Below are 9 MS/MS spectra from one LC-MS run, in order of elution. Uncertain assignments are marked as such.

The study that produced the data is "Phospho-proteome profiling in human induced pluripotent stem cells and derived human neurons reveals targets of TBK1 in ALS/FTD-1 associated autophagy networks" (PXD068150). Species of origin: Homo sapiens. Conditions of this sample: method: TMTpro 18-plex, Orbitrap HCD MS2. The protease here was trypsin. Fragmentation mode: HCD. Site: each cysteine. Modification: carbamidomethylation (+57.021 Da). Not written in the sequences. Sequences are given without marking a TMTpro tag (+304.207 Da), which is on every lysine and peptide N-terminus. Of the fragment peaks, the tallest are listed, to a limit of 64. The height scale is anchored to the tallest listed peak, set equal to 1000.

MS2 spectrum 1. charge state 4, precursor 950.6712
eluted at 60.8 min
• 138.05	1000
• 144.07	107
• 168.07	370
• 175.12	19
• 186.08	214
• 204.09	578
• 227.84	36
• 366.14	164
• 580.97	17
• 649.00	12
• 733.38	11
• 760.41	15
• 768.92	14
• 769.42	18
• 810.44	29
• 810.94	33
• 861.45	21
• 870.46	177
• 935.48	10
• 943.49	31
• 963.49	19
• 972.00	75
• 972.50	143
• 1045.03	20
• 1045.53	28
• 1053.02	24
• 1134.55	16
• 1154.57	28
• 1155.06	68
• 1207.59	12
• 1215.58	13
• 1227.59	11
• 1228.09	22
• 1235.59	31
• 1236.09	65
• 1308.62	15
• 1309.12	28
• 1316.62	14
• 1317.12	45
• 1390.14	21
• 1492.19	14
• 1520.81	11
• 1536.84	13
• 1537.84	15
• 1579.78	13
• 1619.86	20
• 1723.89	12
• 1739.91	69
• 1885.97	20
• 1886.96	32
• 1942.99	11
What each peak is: 138.05 -> HexNAc fragment | 144.07 -> HexNAc fragment | 168.07 -> HexNAc-2H2O | 175.12 -> y1+ | 186.08 -> HexNAc-H2O | 204.09 -> HexNAc | 366.14 -> HexHexNAc | 733.38 -> y6+ | 768.92 -> Y0++ | 769.42 -> Y0++ isotope | 861.45 -> y7+ | 870.46 -> Y1++ | 943.49 -> Y1+Fuc++ | 972.00 -> Y2++ | 972.50 -> Y2++ isotope | 1045.03 -> Y2+Fuc++ | 1045.53 -> Y2+Fuc++ isotope | 1053.02 -> Y3++ | 1536.84 -> Y0+ | 1537.84 -> Y0+ isotope | 1739.91 -> Y1+ | 1885.97 -> Y1+Fuc+ | 1886.96 -> Y1+Fuc+ isotope | 1942.99 -> Y2+
Suggested sequence: GNVTQHVQGHR plus an N-glycan near 2263 Da; its composition is open
Confidence: fairly confident, 90%
Alternatives: nothing close

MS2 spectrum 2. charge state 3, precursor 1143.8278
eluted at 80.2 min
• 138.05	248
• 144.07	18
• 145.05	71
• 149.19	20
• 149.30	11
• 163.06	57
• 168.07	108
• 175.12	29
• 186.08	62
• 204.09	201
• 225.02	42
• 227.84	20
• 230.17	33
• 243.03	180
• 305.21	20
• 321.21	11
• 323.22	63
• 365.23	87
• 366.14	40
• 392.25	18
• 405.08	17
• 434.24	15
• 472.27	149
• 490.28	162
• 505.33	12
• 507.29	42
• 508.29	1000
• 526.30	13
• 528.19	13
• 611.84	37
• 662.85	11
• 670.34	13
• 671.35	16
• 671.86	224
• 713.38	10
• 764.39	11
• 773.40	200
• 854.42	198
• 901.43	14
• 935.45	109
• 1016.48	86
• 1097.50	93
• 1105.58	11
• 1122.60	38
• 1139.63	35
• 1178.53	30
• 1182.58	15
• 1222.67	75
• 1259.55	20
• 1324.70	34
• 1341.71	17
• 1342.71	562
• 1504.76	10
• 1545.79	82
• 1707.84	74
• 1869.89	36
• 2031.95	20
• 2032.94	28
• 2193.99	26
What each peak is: 138.05 -> HexNAc fragment | 144.07 -> HexNAc fragment | 168.07 -> HexNAc-2H2O | 175.12 -> y1+ | 186.08 -> HexNAc-H2O | 204.09 -> HexNAc | 305.21 -> intact tag | 366.14 -> HexHexNAc | 392.25 -> b1+ | 434.24 -> y4+ | 505.33 -> b2+ | 528.19 -> Hex2HexNAc | 671.86 -> Y1++ | 773.40 -> Y2++ | 854.42 -> Y3++ | 935.45 -> Y4++ | 1016.48 -> Y5++ | 1139.63 -> Y0+ | 1342.71 -> Y1+ | 1545.79 -> Y2+ | 1707.84 -> Y3+ | 1869.89 -> Y4+ | 2031.95 -> Y5+ | 2032.94 -> Y5+ isotope
Suggested sequence: SLSNSTAR with an N-glycan of about 2288 Da, composition not settled, taking the precursor as the M+2 isotope peak
Confidence: fairly confident, 90%
Alternatives: nothing close

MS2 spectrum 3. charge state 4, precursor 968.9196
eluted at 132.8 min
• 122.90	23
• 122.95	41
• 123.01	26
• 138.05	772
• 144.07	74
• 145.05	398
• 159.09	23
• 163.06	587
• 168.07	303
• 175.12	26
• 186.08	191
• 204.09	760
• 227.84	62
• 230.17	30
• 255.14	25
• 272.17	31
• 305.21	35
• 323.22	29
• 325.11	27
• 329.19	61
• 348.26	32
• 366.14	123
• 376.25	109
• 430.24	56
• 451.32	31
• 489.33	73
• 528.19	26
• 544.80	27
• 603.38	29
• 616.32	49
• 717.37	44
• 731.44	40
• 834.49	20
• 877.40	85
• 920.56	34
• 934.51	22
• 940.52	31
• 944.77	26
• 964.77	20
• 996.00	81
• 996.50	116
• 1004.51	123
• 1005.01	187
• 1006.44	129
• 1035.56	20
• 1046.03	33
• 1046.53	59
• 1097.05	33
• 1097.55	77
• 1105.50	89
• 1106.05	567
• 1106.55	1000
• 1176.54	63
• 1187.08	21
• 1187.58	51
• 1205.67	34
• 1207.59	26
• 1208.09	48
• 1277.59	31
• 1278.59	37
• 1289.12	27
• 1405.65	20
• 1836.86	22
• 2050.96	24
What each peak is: 138.05 -> HexNAc fragment | 144.07 -> HexNAc fragment | 159.09 -> Imm-W | 168.07 -> HexNAc-2H2O | 175.12 -> y1+ | 186.08 -> HexNAc-H2O | 204.09 -> HexNAc | 255.14 -> y2-NH3+ | 272.17 -> y2+ | 305.21 -> intact tag | 329.19 -> y3+ | 348.26 -> a1+ | 366.14 -> HexHexNAc | 376.25 -> b1+ | 430.24 -> y4+ | 489.33 -> b2+ | 528.19 -> Hex2HexNAc | 603.38 -> b3+ | 616.32 -> y5+ | 717.37 -> y6+ | 731.44 -> b4+ | 877.40 -> y7+ | 1004.51 -> Y0++ | 1005.01 -> Y0++ isotope | 1006.44 -> y8+ | 1105.50 -> y9+ | 1106.05 -> Y1++ | 1106.55 -> Y1++ isotope | 1176.54 -> y10+ | 1207.59 -> Y2++ | 1208.09 -> Y2++ isotope | 1277.59 -> y11+ | 1278.59 -> y11+ isotope | 1405.65 -> y12+
Suggested sequence: AIN[+1864.6342]QTAVECTWTGPR
Confidence: fairly confident, 90%
Alternatives: nothing close
Precursor mass error: -0.4 ppm
Matched intensity: 72%
Species: Homo sapiens
Order taken from the database: none

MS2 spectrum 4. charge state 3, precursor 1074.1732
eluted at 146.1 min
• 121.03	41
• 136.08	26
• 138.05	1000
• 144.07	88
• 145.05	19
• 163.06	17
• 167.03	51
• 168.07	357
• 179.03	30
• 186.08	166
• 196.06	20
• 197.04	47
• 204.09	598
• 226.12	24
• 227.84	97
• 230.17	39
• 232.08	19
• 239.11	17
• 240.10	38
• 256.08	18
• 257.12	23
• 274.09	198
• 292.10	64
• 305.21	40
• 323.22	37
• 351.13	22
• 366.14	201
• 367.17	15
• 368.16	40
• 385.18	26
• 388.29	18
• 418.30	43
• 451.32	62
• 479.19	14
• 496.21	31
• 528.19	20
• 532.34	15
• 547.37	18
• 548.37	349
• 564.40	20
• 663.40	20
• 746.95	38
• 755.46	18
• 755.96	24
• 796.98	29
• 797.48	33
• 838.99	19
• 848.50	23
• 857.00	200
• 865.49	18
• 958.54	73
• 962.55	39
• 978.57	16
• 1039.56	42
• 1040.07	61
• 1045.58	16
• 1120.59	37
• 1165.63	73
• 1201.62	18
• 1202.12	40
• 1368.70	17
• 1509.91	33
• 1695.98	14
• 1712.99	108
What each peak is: 138.05 -> HexNAc fragment | 144.07 -> HexNAc fragment | 168.07 -> HexNAc-2H2O | 186.08 -> HexNAc-H2O | 204.09 -> HexNAc | 274.09 -> NeuAc-H2O | 292.10 -> NeuAc | 305.21 -> intact tag | 366.14 -> HexHexNAc | 418.30 -> b1+ | 451.32 -> y1+ | 528.19 -> Hex2HexNAc | 532.34 -> b2+ | 548.37 -> y2+ | 663.40 -> y3+ | 755.46 -> Y0++ | 755.96 -> Y0++ isotope | 857.00 -> Y1++ | 865.49 -> y5+ | 958.54 -> Y2++ | 962.55 -> b6+ | 978.57 -> y6+ | 1039.56 -> Y3++ | 1040.07 -> Y3++ isotope | 1120.59 -> Y4++ | 1201.62 -> Y5++ | 1202.12 -> Y5++ isotope | 1509.91 -> Y0+ | 1712.99 -> Y1+
Suggested sequence: LN[+1710.5977]LTTDPK
Confidence: fairly confident, 90%
Alternatives: nothing close
Precursor mass error: -1.8 ppm
Matched intensity: 79%
Species: Homo sapiens
Order taken from the database: none

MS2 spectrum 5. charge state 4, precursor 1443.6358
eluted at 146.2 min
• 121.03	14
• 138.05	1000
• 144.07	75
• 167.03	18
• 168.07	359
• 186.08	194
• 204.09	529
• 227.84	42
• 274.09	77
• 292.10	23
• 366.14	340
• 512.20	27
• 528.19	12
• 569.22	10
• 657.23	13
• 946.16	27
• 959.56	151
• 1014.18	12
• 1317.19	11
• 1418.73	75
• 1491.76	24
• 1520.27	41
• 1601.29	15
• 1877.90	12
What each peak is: no assignments
Suggested sequence: not identified

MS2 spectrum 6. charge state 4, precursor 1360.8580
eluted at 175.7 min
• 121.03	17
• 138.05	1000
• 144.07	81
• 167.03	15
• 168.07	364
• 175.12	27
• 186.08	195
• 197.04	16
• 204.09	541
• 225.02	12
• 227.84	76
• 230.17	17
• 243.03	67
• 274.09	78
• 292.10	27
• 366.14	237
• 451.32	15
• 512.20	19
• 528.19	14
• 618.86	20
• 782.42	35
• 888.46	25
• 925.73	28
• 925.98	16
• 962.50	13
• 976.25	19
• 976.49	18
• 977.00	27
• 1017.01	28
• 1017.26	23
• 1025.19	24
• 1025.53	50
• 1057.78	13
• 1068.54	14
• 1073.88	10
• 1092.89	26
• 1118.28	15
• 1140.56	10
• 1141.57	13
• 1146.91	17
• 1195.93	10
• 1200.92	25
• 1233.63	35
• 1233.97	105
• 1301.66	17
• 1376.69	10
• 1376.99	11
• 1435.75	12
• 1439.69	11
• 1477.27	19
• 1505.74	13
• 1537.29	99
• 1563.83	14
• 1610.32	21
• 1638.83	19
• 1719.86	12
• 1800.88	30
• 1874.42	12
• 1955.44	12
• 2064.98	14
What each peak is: 138.05 -> HexNAc fragment | 144.07 -> HexNAc fragment | 168.07 -> HexNAc-2H2O | 175.12 -> y1+ | 186.08 -> HexNAc-H2O | 204.09 -> HexNAc | 274.09 -> NeuAc-H2O | 292.10 -> NeuAc | 366.14 -> HexHexNAc | 528.19 -> Hex2HexNAc | 1025.19 -> Y1+++ | 1025.53 -> Y1+++ isotope | 1092.89 -> Y2+++ | 1140.56 -> y6+ | 1141.57 -> y6+ isotope | 1146.91 -> Y3+++ | 1200.92 -> Y4+++ | 1376.69 -> y8+ | 1435.75 -> Y0++ | 1505.74 -> y9+ | 1537.29 -> Y1++ | 1638.83 -> Y2++ | 1719.86 -> Y3++ | 1800.88 -> Y4++
Suggested sequence: TNSTFVQALVEHVKEECDR with an N-glycan of about 2570 Da, composition not settled
Confidence: fairly confident, 90%
Alternatives: nothing close

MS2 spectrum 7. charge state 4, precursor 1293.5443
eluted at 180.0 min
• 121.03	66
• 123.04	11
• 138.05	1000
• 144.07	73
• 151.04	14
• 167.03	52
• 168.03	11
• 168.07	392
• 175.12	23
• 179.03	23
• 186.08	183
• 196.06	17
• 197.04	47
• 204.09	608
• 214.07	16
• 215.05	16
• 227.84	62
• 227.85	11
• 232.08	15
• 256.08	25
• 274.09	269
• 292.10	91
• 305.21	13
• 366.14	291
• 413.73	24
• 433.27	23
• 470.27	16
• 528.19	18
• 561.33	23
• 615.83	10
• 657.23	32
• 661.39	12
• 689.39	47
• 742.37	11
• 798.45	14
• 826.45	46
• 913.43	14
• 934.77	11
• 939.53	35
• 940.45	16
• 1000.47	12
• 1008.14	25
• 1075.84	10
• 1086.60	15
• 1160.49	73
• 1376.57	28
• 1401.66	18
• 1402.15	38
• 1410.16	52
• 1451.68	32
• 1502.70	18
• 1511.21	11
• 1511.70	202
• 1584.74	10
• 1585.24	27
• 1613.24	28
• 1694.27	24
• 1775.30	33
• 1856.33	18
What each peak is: no assignments
Suggested sequence: no reliable match

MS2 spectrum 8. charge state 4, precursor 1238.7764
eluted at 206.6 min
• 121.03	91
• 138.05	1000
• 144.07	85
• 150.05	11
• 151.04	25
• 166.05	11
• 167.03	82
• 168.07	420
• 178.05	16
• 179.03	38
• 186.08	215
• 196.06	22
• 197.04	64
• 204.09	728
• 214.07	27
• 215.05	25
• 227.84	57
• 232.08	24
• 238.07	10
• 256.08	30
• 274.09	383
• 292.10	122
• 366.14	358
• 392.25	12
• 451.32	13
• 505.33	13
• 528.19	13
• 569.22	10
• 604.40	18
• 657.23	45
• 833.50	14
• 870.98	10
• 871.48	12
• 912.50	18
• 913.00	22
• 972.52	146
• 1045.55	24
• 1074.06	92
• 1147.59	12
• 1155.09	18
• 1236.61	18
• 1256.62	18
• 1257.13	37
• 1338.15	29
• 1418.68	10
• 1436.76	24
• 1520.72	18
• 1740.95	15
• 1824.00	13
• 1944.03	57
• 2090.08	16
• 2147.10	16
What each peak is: 138.05 -> HexNAc fragment | 144.07 -> HexNAc fragment | 168.07 -> HexNAc-2H2O | 186.08 -> HexNAc-H2O | 204.09 -> HexNAc | 274.09 -> NeuAc-H2O | 292.10 -> NeuAc | 366.14 -> HexHexNAc | 392.25 -> b1+ | 505.33 -> b2+ | 528.19 -> Hex2HexNAc | 604.40 -> b3+ | 657.23 -> HexHexNAcNeuAc | 833.50 -> b5+ | 870.98 -> Y0++ | 871.48 -> Y0++ isotope | 972.52 -> Y1++ | 1045.55 -> Y1+Fuc++ | 1074.06 -> Y2++ | 1155.09 -> Y3++ | 1740.95 -> Y0+ | 1944.03 -> Y1+ | 2090.08 -> Y1+Fuc+ | 2147.10 -> Y2+
Suggested sequence: SLVTQYLN[+3210.1373]ATGNR selected as M+1
Confidence: fairly confident, 90%
Alternatives: nothing close
Matched intensity: 83%
Species: Homo sapiens
Order taken from the database: T4-Q5, Y6-R13

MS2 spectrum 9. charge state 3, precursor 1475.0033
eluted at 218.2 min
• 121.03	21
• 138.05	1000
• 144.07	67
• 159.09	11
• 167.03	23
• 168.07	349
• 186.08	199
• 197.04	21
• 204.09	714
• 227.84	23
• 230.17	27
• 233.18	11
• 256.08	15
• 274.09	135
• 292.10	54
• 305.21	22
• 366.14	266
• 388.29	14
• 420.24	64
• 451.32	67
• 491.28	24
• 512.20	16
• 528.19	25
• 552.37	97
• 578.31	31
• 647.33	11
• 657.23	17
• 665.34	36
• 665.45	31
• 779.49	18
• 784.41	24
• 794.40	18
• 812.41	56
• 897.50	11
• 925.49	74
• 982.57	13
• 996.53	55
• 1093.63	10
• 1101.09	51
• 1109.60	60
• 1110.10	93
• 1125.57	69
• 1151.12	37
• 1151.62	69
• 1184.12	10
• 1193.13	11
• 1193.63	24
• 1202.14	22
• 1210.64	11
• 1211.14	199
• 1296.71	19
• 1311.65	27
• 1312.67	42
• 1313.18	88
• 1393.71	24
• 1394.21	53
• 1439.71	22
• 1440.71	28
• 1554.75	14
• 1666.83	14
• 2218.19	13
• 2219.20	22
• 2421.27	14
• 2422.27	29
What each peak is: 138.05 -> HexNAc fragment | 144.07 -> HexNAc fragment | 159.09 -> Imm-W | 168.07 -> HexNAc-2H2O | 186.08 -> HexNAc-H2O | 204.09 -> HexNAc | 274.09 -> NeuAc-H2O | 292.10 -> NeuAc | 305.21 -> intact tag | 366.14 -> HexHexNAc | 420.24 -> b1+ | 451.32 -> y1+ | 491.28 -> b2+ | 528.19 -> Hex2HexNAc | 552.37 -> y2+ | 578.31 -> b3+ | 647.33 -> b4-H2O+ | 657.23 -> HexHexNAcNeuAc | 665.34 -> b4+ | 665.45 -> y3+ | 779.49 -> y4+ | 784.41 -> a5+ | 794.40 -> b5-H2O+ | 812.41 -> b5+ | 897.50 -> a6+ | 925.49 -> b6+ | 996.53 -> b7+ | 1093.63 -> y6+ | 1109.60 -> Y0++ | 1110.10 -> Y0++ isotope | 1125.57 -> b8+ | 1211.14 -> Y1++ | 1311.65 -> b9+ | 1312.67 -> Y2++ | 1313.18 -> Y2++ isotope | 1393.71 -> Y3++ | 1394.21 -> Y3++ isotope | 1439.71 -> b10+ | 1440.71 -> b10+ isotope | 1666.83 -> b12+ | 2218.19 -> Y0+ | 2219.20 -> Y0+ isotope | 2421.27 -> Y1+ | 2422.27 -> Y1+ isotope
Suggested sequence: DASSFLAEWQNITK carrying about 2205 Da of N-glycan of unsettled composition
Confidence: fairly confident, 90%
Alternatives: nothing close